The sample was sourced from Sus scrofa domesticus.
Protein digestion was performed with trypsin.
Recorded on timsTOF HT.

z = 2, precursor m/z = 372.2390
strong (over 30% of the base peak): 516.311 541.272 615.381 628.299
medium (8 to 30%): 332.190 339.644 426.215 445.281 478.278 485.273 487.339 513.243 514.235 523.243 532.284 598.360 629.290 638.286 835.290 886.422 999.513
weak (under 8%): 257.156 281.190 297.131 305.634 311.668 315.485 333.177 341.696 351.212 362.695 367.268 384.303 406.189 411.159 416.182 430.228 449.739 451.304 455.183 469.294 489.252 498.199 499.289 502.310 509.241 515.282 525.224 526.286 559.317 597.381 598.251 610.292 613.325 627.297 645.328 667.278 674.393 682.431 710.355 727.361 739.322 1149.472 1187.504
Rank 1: KVAIGQK
P(correct): 99%
Formula: C33H62N10O9; Precursor mass error: -9.0 ppm; Share of listed intensity explained: 30%; Bonds covered: 5 of 6; Precursor neutral mass: 742.463 Da; Specificity: one end was not made by the enzyme; Order not shown by the fragments: G5-Q6
Interpreted peaks:
- 332.190: y(3)+
- 445.281: y(4)+
- 451.304: b(5)-H2O+
- 499.289: y(5)-NH3+
- 516.311: y(5)+
- 597.381: b(6)+
- 598.360: y(6)-NH3+
- 615.381: y(6)+